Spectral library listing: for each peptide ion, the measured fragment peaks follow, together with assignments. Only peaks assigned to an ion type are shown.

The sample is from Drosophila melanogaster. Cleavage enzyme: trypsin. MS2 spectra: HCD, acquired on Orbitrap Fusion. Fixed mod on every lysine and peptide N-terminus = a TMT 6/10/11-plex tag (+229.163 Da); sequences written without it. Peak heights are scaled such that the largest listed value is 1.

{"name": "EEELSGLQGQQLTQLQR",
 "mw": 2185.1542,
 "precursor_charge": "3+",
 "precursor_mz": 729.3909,
 "ions": [[143.12,0.07,"int. GL-CO"],[158.09,0.04,"y1-NH3"],[171.11,0.03,"int. GL"],[175.12,0.23,"y1"],[186.09,0.14,"int. QG"],[214.15,0.04,"int. LQ-CO"],[230.11,0.07,"int. TQ"],[230.17,0.08,"cleaved tag"],[242.15,0.10,"int. LQ"],[286.15,0.10,"y2-NH3"],[299.17,0.03,"int. GLQ"],[303.18,0.17,"y2"],[314.15,0.11,"int. QGQ"],[325.19,0.06,"int. QLT-H2O"],[343.20,0.05,"int. QLT"],[359.21,0.10,"b1"],[399.23,0.06,"y3-NH3"],[416.26,0.18,"y3"],[460.26,0.04,"a2"],[488.26,0.18,"b2"],[527.29,0.05,"y4-NH3"],[544.32,0.19,"y4"],[589.30,0.11,"a3"],[599.29,0.03,"b3-H2O"],[617.30,0.64,"b3"],[628.34,0.03,"y5-NH3"],[645.37,0.50,"y5"],[758.45,0.38,"y6"],[789.42,0.05,"a5"],[799.40,0.08,"b5-H2O"],[817.41,0.32,"b5"],[846.44,0.05,"a6"],[856.43,0.21,"b6-H2O"],[869.48,0.08,"y7-NH3"],[874.44,1.00,"b6"],[886.51,0.29,"y7"],[959.53,0.14,"a7"],[987.52,0.28,"b7"],[997.54,0.04,"y8-NH3"],[1014.57,0.07,"y8"],[1054.57,0.07,"y9-NH3"],[1071.59,0.29,"y9"],[1115.58,0.09,"b8"],[1172.60,0.04,"b9"],[1182.62,0.05,"y10-NH3"],[1199.65,0.06,"y10"],[1200.65,0.06,"y10 M+1"]]}
Estimated confidence: very strong

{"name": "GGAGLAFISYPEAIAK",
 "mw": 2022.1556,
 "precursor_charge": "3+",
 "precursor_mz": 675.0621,
 "ions": [[120.08,0.33,"imm(F)"],[136.08,0.25,"imm(Y)"],[199.11,0.12,"int. PE-CO"],[227.10,0.21,"int. PE"],[230.17,0.29,"cleaved tag"],[298.14,0.20,"int. PEA"],[376.27,0.35,"y1"],[447.31,0.50,"y2"],[472.27,0.12,"b4"],[502.29,0.10,"y7-NH3++"],[543.37,0.16,"y3-NH3"],[557.36,0.08,"a5"],[560.40,0.23,"y3"],[585.35,0.40,"b5"],[631.43,0.30,"y4"],[656.39,1.00,"b6"],[760.47,0.13,"y5"],[775.46,0.11,"a7"],[803.46,0.57,"b7"],[857.53,0.62,"y6"],[916.55,0.13,"b8"],[975.58,0.14,"a9"],[985.56,0.31,"b9-H2O"],[1003.57,0.26,"b9"]]}
Estimated confidence: strong

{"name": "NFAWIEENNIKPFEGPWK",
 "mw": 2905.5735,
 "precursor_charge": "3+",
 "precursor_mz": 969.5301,
 "ions": [[120.08,0.06,"imm(F)"],[159.09,0.04,"imm(W)"],[230.17,1.00,"cleaved tag"],[259.09,0.02,"int. EE"],[316.22,0.05,"a1"],[344.21,0.23,"b1"],[376.27,0.30,"y1"],[455.32,0.02,"int. KP"],[463.29,0.13,"a2"],[491.28,0.25,"b2"],[534.32,0.04,"a3"],[562.32,0.32,"b3"],[562.35,0.02,"y2"],[659.41,0.14,"y3"],[716.43,0.38,"y4"],[720.40,0.07,"a4"],[723.93,0.04,"y8++"],[724.43,0.06,"y8++ M+1"],[748.40,0.28,"b4"],[827.46,0.02,"y5-H2O"],[845.47,0.10,"y5"],[861.48,0.18,"b5"],[900.99,0.02,"b11-NH3++"],[909.50,0.12,"b11++"],[990.52,0.10,"b6"],[992.54,0.08,"y6"],[1023.56,0.02,"y13++"],[1089.59,0.54,"y7"],[1119.56,0.07,"b7"],[1233.61,0.05,"b8"],[1347.65,0.07,"b9"],[1348.65,0.08,"b9 M+1"],[1446.85,0.02,"y8"],[1460.74,0.05,"b10"],[1461.73,0.05,"b10 M+1"]]}
Estimated confidence: very strong

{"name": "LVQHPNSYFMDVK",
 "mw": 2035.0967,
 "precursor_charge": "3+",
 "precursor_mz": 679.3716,
 "ions": [[120.08,0.04,"imm(F)"],[136.08,0.04,"imm(Y)"],[184.11,0.06,"int. PN-CO"],[202.08,0.02,"int. NS"],[212.10,0.22,"int. PN"],[230.17,0.31,"cleaved tag"],[235.12,0.03,"int. HP"],[281.12,0.12,"int. PNS-H2O"],[299.13,0.18,"int. PNS"],[315.26,0.09,"a1"],[343.25,0.21,"b1"],[354.22,0.12,"b4++"],[365.14,0.02,"int. NSY"],[376.28,0.36,"y1"],[394.14,0.03,"int. FMD"],[414.33,0.04,"a2"],[442.32,0.36,"b2"],[459.77,0.15,"b6++"],[462.20,0.04,"int. PNSY"],[475.34,0.53,"y2"],[494.28,0.17,"b7-H2O++"],[503.29,0.09,"b7++"],[542.39,0.11,"a3"],[570.38,1.00,"b3"],[575.81,0.07,"b8-H2O++"],[576.31,0.08,"b8-H2O++ M+1"],[584.82,0.02,"b8++"],[585.32,0.03,"b8++ M+1"],[590.37,0.33,"y3"],[658.35,0.02,"b9++"],[658.85,0.02,"b9++ M+1"],[707.44,0.57,"b4"],[721.41,0.35,"y4"],[868.48,0.31,"y5"],[1031.54,0.09,"y6"],[1118.57,0.09,"y7"],[1119.58,0.09,"y7 M+1"],[1232.62,0.04,"y8"],[1233.62,0.04,"y8 M+1"],[1329.67,0.03,"y9"],[1330.67,0.04,"y9 M+1"]]}
Estimated confidence: very strong

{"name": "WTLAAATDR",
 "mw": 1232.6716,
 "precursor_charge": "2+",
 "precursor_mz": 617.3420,
 "ions": [[158.09,0.12,"y1-NH3"],[175.12,1.00,"y1"],[217.08,0.05,"int. TD"],[230.17,0.90,"cleaved tag"],[273.12,0.14,"y2-NH3"],[286.18,0.04,"int. TLA"],[290.15,0.06,"y2"],[357.21,0.03,"int. TLAA"],[374.17,0.12,"y3-NH3"],[388.25,0.18,"a1"],[391.19,0.04,"y3"],[416.25,0.31,"b1"],[445.20,0.06,"y4-NH3"],[462.23,0.07,"y4"],[489.30,0.04,"a2"],[499.29,0.04,"b2-H2O"],[516.24,0.03,"y5-NH3"],[517.30,0.30,"b2"],[533.27,0.10,"y5"],[587.28,0.03,"y6-NH3"],[602.39,0.06,"a3"],[604.30,0.17,"y6"],[608.34,0.11,"precursor-H2O++"],[612.37,0.04,"b3-H2O"],[630.38,0.33,"b3"],[673.42,0.04,"a4"],[701.42,0.56,"b4"],[717.39,0.18,"y7"],[744.46,0.03,"a5"],[772.45,0.48,"b5"],[818.44,0.49,"y8"],[843.49,0.23,"b6"],[944.54,0.05,"b7"],[1059.57,0.18,"b8"]]}
Estimated confidence: very strong